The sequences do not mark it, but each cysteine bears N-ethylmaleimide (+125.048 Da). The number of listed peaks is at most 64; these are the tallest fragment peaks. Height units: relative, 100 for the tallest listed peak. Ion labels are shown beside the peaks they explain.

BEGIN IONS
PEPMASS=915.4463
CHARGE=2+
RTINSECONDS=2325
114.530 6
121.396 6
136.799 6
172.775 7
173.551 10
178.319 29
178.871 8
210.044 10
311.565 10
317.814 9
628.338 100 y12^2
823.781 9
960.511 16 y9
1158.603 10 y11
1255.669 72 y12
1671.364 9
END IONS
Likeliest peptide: AASESEPPTPTTGLTSQR
Confidence: 0.60
Could also be: other, probability 0.40

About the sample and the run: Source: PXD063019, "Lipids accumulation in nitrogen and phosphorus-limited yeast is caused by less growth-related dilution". Organisms in this study: Yarrowia lipolytica and Rhodotorula toruloides. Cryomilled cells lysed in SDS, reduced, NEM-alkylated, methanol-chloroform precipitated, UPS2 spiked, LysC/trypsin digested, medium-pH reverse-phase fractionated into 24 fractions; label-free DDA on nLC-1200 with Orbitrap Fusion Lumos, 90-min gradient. Proteolytic enzyme: trypsin. The peptide ions were fragmented by HCD.